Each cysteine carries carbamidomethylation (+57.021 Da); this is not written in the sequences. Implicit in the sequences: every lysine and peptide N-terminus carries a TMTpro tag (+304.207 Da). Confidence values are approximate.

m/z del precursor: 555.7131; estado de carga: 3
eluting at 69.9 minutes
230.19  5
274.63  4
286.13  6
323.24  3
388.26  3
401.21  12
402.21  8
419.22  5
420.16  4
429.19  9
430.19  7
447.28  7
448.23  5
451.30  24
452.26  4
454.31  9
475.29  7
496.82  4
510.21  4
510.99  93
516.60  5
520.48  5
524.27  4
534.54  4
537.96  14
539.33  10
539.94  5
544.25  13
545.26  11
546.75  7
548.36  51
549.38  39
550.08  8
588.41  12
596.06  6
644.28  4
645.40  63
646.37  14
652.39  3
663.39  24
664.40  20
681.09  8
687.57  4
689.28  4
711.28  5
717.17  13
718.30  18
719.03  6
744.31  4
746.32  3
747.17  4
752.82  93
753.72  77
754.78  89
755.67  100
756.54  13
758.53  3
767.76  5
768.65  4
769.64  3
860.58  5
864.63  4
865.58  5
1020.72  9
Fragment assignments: 451.30 -> y1, 548.36 -> y2, 645.40 -> y3, 323.24 -> y3^2, 539.33 -> y4^2, 596.06 -> y5^2, 652.39 -> y6^2, 475.29 -> b2, 588.41 -> b3, 1020.72 -> b4, 510.99 -> b4^2, 447.28 -> a2, 452.26 -> y1 isotope, 646.37 -> y3 isotope
Match: GLIKPPK [0.99]
Mods: only the fixed ones
Chemical formula: C60[13C]21H140N12[15N]6O17
Explained intensity: 30%
Cleavages seen: 6 of 6
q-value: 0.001
Species: Rattus norvegicus
Measured neutral mass: 1664.117 Da

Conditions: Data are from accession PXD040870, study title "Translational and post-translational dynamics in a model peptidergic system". The specimen is from Rattus norvegicus. The sample: strain: Sprague Dawley; material: supraoptic nucleus (neuronal cell bodies); group: treatments mixed within TMT plex: control and 48 h water deprivation; fraction: 13. Enzymatic digestion was performed using trypsin. Acquisition details: instrument Orbitrap Fusion Lumos, fragmentation CID. Fragment tolerance: 0.5 m/z.